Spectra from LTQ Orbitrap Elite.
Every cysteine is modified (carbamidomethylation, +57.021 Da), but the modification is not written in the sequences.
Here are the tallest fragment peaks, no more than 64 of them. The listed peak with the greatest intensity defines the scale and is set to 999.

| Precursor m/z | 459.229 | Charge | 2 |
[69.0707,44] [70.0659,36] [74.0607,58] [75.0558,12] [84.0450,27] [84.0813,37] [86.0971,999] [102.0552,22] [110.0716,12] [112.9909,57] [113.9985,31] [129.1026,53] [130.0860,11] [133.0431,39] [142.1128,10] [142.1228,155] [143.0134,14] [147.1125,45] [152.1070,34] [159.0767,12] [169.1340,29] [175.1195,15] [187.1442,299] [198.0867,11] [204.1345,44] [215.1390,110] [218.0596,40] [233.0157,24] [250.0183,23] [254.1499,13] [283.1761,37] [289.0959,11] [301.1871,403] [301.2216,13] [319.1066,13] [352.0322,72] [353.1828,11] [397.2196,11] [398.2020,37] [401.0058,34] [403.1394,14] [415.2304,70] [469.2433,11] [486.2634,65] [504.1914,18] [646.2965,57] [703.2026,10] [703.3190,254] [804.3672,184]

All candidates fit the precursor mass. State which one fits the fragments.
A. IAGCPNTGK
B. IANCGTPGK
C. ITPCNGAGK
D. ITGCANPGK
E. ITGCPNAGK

D, which is ITGCANPGK.

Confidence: 0.99
Fragment ions: y1 +K at 147.1125, y2 +G at 204.1345, y3 +P at 301.1871, y4 +N at 415.2304, y5 +A at 486.2634, y6 +C at 646.2965, y7 +G at 703.3190, y8 +T at 804.3672, b2 +IT at 215.1390, y1-H2O at 129.1026, y1-NH3 at 130.0860, y3-H2O at 283.1761, y4-H2O at 397.2196, y4-NH3 at 398.2020, y5-NH3 at 469.2433, b3-H2O at 254.1499, a2 at 187.1442, int(TG) at 159.0767, int(GC) at 218.0596, int(GCA) at 289.0959, int(TGC) at 319.1066, int(GCAN) at 403.1394, imm P at 70.0659, imm T at 74.0607, imm K-NH3 at 84.0813, imm L/I at 86.0971, imm C(cam) at 133.0431